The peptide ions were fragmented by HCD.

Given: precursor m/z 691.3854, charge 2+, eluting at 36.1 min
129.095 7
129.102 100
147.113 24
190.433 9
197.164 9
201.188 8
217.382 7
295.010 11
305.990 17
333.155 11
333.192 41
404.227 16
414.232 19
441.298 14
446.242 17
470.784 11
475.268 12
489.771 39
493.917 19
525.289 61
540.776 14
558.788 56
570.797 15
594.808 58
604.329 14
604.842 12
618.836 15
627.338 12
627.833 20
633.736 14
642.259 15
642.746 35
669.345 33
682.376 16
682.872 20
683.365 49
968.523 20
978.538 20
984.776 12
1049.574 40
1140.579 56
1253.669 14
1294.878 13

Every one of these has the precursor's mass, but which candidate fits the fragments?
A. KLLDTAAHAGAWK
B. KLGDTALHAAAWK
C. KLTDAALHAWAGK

Best fit: B
A count of matched b and y ions gives 12 for A, 15 for B and 6 for C.

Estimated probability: 99%
Peak labels: 147.113 (y1 +K), 333.192 (y2 +W), 404.227 (y3 +A), 475.268 (y4 +A), 683.365 (y6 +HA), 968.523 (y9 +TAL), 1140.579 (y11 +GD), 570.797 (y11²⁺), 1253.669 (y12 +L), 627.338 (y12²⁺), 414.232 (b4), 978.538 (b10), 489.771 (b10²⁺), 1049.574 (b11 +A), 525.289 (b11²⁺), 129.102 (y1-H2O), 682.376 (p-H2O²⁺), 682.872 (p-NH3²⁺)